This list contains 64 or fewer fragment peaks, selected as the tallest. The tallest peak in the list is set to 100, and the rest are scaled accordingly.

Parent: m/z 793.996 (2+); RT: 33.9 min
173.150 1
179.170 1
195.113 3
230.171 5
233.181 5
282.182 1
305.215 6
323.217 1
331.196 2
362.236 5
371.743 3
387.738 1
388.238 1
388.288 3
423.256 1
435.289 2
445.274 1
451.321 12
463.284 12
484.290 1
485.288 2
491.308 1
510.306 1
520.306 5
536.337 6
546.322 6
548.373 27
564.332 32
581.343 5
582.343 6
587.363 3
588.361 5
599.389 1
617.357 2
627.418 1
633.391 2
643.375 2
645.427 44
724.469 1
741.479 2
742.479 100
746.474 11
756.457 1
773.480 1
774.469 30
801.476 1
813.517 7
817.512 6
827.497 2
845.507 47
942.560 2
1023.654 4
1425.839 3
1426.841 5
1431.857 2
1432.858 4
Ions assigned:
451.321 y1 +K(tmtpro)
548.373 y2 +P
645.427 y3 +P
742.479 y4 +P
813.517 y5 +A
1023.654 y7 +PL
362.236 b1 +(tmtpro)-G
463.284 b2 +T
564.332 b3 +T
774.469 b5 +PL
845.507 b6 +A
942.560 b7 +P
627.418 y3-H2O
724.469 y4-H2O
445.274 b2-H2O
546.322 b3-H2O
643.375 b4-H2O
756.457 b5-H2O
827.497 b6-H2O
435.289 a2
536.337 a3
746.474 a5
817.512 a6
195.113 internal PP
282.182 internal PLA
305.215 cleaved tag
Putative peptide: (tmtpro)-GTTPLAPPPK(tmtpro), probability 0.99
Intensity explained: 83%
Cleavages seen: 8 of 9
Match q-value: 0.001
Taxon: Homo sapiens
Order not shown by the fragments: P4-L5

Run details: Source species: Homo sapiens. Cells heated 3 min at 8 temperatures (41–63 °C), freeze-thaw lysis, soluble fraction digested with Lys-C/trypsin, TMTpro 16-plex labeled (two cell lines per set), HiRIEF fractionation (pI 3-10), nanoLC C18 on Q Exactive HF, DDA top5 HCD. Experimental condition: material: cells; health: childhood B cell precursor acute lymphoblastic leukemia; extract: soluble protein after heat treatment; fraction: 57. Proteins were subjected to digestion with trypsin. The instrument in this experiment was Q Exactive HF; ions were fragmented by HCD.